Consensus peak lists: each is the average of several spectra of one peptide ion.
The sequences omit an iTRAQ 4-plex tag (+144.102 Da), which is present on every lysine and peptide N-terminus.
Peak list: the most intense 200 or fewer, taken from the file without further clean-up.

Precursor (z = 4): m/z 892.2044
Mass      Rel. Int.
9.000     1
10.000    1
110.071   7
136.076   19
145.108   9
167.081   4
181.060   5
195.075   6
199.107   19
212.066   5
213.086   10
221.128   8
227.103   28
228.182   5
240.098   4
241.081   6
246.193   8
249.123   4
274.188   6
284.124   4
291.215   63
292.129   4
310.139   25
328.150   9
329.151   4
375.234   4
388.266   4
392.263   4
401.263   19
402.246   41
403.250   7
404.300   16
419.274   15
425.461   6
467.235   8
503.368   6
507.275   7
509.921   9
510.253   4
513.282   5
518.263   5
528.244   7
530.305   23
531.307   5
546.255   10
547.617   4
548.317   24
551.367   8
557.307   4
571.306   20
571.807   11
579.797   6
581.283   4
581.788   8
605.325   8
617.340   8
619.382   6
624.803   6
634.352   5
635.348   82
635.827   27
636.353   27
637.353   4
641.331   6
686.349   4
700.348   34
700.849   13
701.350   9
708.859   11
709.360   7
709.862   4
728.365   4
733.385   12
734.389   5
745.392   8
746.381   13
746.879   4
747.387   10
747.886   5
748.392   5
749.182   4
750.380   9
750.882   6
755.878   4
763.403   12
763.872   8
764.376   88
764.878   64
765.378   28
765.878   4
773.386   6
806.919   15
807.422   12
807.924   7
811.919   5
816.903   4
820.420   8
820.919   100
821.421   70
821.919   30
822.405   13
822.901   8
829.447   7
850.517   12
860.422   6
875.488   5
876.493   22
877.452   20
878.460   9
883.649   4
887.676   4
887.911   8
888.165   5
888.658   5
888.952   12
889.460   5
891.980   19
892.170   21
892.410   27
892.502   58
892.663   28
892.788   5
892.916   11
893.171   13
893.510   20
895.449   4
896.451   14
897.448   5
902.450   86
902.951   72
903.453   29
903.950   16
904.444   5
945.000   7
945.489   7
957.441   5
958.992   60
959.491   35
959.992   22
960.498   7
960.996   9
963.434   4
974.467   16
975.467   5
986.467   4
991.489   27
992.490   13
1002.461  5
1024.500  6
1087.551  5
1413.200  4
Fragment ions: [(110.071, "imm(H)"), (136.076, "imm(Y)"), (145.108, "tag ion"), (199.107, "PE-28 internal"), (221.128, "TF-28 internal"), (227.103, "PE internal"), (249.123, "TF internal"), (274.188, "y1-17"), (291.215, "y1"), (310.139, "PET-18 internal"), (328.150, "PET internal"), (329.151, "PET internal+i"), (401.263, "y2-18"), (402.246, "y2-17"), (403.250, "y2-17+i"), (419.274, "y2"), (467.235, "b9^3"), (507.275, "b6^2"), (509.921, "b10^3"), (510.253, "b10^3+i"), (530.305, "y3-18"), (531.307, "y3-18+i"), (546.255, "PETFA internal"), (547.617, "b11^3"), (548.317, "y3"), (571.306, "b7^2"), (571.807, "b7^2+i"), (579.797, "y9-17^2"), (617.340, "y4-18"), (619.382, "b3"), (635.348, "y4"), (635.827, "b8^2"), (636.353, "y4+i"), (637.353, "y4+2i"), (700.348, "b9^2"), (700.849, "b9^2+i"), (701.350, "b9^2+2i"), (745.392, "y5-18"), (746.381, "y5-17"), (747.387, "y5-17+i"), (748.392, "y5-17+2i"), (763.403, "y5"), (764.376, "b10^2"), (764.878, "b10^2+i"), (765.378, "b10^2+2i"), (765.878, "b10^2+3i"), (811.919, "b11-18^2"), (816.903, "y13-17^2"), (820.919, "b11^2"), (821.421, "b11^2+i"), (821.919, "b11^2+2i"), (860.422, "y6-17"), (876.493, "b5"), (877.452, "y6"), (878.460, "y6+i"), (902.450, "b12^2"), (902.951, "b12^2+i"), (903.453, "b12^2+2i"), (903.950, "b12^2+3i"), (958.992, "b13^2"), (959.491, "b13^2+i"), (959.992, "b13^2+2i"), (960.498, "b13^2+3i"), (974.467, "y7-17"), (975.467, "y7-17+i"), (991.489, "y7"), (992.490, "y7+i"), (1087.551, "y8-17")]
Peptide: AMKQEHQEEQIYLPETFALNNQSEQK
Probability correct: 99%
Mods: only the fixed ones; Elemental formula: C147[13C]9H245N40[15N]3O50S; Theoretical neutral mass: 3564.7884 Da; Share of listed intensity explained: 69%; Cleavages seen: 17 of 25; Order taken from the database: A1-K3, Q4-E5, P14-L19

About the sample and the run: The sample derives from Plasmodium falciparum. The technique used to fragment the peptides was HCD.